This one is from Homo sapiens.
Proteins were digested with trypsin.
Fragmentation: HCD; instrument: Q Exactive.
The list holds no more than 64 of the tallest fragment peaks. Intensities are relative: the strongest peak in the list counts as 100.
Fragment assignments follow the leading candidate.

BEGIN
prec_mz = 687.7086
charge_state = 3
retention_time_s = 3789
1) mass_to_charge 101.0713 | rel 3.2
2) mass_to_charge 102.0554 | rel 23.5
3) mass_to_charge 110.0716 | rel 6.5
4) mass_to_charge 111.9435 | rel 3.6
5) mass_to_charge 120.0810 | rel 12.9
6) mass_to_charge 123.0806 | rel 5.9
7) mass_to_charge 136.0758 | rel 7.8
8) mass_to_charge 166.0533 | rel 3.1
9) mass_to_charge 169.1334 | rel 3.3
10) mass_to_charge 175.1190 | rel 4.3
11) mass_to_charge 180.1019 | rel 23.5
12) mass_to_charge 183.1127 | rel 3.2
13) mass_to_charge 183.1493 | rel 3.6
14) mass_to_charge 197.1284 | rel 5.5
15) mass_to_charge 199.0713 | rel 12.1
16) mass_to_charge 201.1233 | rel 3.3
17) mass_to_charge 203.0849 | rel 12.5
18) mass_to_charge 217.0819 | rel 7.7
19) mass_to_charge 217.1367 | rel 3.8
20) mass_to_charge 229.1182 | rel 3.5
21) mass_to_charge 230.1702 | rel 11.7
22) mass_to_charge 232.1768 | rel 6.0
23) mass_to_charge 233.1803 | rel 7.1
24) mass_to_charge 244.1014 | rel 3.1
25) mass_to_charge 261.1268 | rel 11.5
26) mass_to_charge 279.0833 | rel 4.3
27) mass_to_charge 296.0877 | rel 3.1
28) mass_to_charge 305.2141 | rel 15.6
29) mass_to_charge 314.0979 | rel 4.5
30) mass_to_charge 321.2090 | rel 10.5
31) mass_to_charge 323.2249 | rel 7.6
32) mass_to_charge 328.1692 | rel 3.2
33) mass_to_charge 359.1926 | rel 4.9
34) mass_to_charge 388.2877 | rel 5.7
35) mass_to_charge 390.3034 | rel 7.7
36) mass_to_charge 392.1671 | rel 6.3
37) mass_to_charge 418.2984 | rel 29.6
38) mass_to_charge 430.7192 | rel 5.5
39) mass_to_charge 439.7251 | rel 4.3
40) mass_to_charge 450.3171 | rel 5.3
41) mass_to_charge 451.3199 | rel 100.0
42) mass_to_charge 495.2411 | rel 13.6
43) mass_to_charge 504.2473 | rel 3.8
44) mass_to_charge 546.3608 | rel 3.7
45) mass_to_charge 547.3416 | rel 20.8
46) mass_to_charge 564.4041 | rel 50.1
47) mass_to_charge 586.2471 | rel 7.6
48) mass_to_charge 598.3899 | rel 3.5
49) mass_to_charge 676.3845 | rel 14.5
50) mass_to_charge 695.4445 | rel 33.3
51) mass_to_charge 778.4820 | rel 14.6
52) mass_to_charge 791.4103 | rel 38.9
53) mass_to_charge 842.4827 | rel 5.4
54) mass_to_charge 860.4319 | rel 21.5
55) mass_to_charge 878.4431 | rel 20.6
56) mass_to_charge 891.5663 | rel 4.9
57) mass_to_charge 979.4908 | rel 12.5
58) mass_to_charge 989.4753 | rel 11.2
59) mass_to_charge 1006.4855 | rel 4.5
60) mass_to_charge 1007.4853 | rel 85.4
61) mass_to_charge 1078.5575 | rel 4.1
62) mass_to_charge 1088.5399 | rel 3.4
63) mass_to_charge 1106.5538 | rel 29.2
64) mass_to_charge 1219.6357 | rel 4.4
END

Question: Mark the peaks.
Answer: Imm-E = 102.0554, int(SE-H2O) = 199.0713, int(EV-CO) = 201.1233, int(SE) = 217.0819, int(EV) = 229.1182, int(LM(ox)) = 261.1268, int(M(ox)M) = 279.0833, intact tag = 305.2141, a1 = 390.3034, int(LM(ox)M) = 392.1671, b1 = 418.2984, y1 = 451.3199, b2 = 547.3416, y2 = 564.4041, b3 = 676.3845, y3 = 695.4445, y4-CH4SO = 778.4820, b4 = 791.4103, y4 = 842.4827, b5-H2O = 860.4319, b5 = 878.4431, y5-CH4SO = 891.5663, a6 = 979.4908, b6-H2O = 989.4753, b6 = 1007.4853, a7 = 1078.5575, b7-H2O = 1088.5399, b7 = 1106.5538, b8 = 1219.6357

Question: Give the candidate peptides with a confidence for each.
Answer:
1. (tmtpro)-IEEDSEVLM(ox)MIK(tmtpro)	0.98

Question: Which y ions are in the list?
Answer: y1, y2, y3 and y4.

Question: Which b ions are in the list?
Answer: b1, b2, b3, b4, b5, b6, b7 and b8.

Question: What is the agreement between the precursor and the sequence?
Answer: Since the calculated m/z is 687.7083, the error works out to +0.4 ppm.

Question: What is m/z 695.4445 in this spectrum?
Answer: The ion observed at m/z 695.4445 is y3. It represents the last 3 residues (MIK), charge 1+.